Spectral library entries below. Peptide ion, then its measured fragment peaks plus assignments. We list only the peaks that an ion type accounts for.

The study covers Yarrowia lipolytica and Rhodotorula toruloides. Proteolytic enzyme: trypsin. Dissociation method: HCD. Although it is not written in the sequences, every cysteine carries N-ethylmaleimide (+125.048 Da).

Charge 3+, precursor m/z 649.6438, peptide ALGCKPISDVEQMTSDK
(129.101, 27) y1-H2O
(147.112, 7) y1
(157.132, 53) a2
(185.127, 22) b2
(346.156, 6) y6-H2O^2
(349.171, 11) y3
(414.179, 5) internal GCK
(450.219, 16) y4
(505.754, 7) b9^2
(581.259, 17) y5
(675.320, 7) y12^2
(692.290, 11) y6-NH3
(709.317, 25) y6
(739.363, 11) y13^2
(820.352, 5) y7-H2O
(838.358, 44) y7
(872.897, 9) y15-H2O^2
(881.900, 100) y15^2
(937.422, 10) y8
(938.443, 12) y16^2
(1010.495, 33) b9
(1052.455, 10) y9
(1139.484, 10) y10
(1349.619, 42) y12
Confidence in the match: firm, 99%

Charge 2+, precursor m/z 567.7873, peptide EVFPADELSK
(120.080, 46) imm F
(129.102, 21) y1-H2O
(130.086, 3) y1-NH3
(147.112, 6) y1
(201.124, 41) a2
(211.108, 8) b2-H2O
(229.119, 26) b2
(234.145, 3) y2
(243.135, 4) internal EL
(245.130, 5) internal FP
(347.232, 4) y3
(358.178, 3) b3-H2O
(380.199, 73) y7^2
(413.167, 5) internal PADE
(453.734, 27) y8^2
(476.274, 7) y4
(503.265, 4) y9^2
(526.253, 4) internal PADEL
(591.300, 8) y5
(662.339, 16) y6
(741.377, 3) y7-H2O
(759.392, 100) y7
(906.460, 34) y8
Confidence in the match: firm, 99%

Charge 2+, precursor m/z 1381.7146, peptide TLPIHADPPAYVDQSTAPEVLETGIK
(110.070, 6) imm H
(324.129, 16) internal HAD
(348.203, 5) internal PIH
(418.265, 11) y4
(419.241, 4) internal PIHA
(534.266, 45) internal PIHAD
(544.325, 4) b5-H2O
(547.308, 8) y5
(562.334, 13) b5
(615.361, 6) b6-H2O
(633.373, 14) b6
(643.311, 4) internal PPAYVD
(660.391, 8) y6
(730.392, 4) b7-H2O
(748.398, 100) b7
(759.464, 5) y7
(845.454, 5) b8
(985.556, 32) y9
(1008.021, 24) y19^2
(1013.541, 4) b10
(1056.591, 7) y10
(1169.580, 27) y22^2
(1176.594, 6) b11
(1244.665, 6) y12
(1265.650, 6) y24-H2O^2
(1274.652, 67) y24^2
(1372.723, 26) y13
(1390.705, 8) b13
(1487.757, 9) y14
(1586.825, 5) y15
(1749.899, 5) y16
(1777.875, 10) b17
(1917.984, 7) y18
Confidence in the match: firm, 99%

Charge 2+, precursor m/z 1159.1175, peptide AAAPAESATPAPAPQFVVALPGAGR
(169.096, 3) internal AP
(298.139, 13) internal PAE
(369.176, 3) internal APAE
(385.172, 4) internal PAES
(456.207, 4) internal PAESA
(457.251, 44) y5
(511.252, 5) b6
(557.257, 8) internal PAESAT
(570.335, 7) y6
(598.283, 4) b7
(641.370, 9) y7
(669.321, 6) b8
(690.394, 3) y14^2
(740.441, 7) y8
(752.358, 11) b9-H2O
(770.367, 15) b9
(774.437, 6) y16^2
(824.962, 4) y17^2
(938.457, 6) b11
(1043.559, 5) y22-H2O^2
(1052.562, 13) y22^2
(1088.082, 4) y23^2
(1106.541, 4) b13
(1150.105, 5) precursor-H2O^2
(1211.689, 20) y12
(1379.779, 37) y14
(1450.816, 5) y15
(1547.869, 100) y16
(1648.918, 16) y17
(1719.943, 6) y18
(1806.993, 6) y19
(1860.971, 3) b20
Confidence in the match: firm, 99%

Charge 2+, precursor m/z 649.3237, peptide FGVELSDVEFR
(120.080, 28) imm F
(129.102, 6) internal GV-CO
(157.097, 5) internal GV
(175.119, 7) y1
(177.102, 5) a2
(201.123, 7) internal LS
(205.097, 31) b2
(229.118, 14) internal VE
(286.140, 7) internal GVE
(304.166, 20) b3
(322.187, 13) y2
(399.225, 4) internal GVEL
(405.213, 6) a4
(415.196, 4) b4-H2O
(433.209, 20) b4
(451.230, 10) y3
(518.298, 8) a5
(546.292, 5) b5
(547.280, 5) y9^2
(550.298, 17) y4
(640.318, 7) precursor-H2O^2
(665.325, 24) y5
(752.357, 100) y6
(847.424, 3) b8
(865.441, 85) y7
(994.482, 94) y8
(1093.548, 13) y9
(1150.571, 24) y10
Confidence in the match: firm, 99%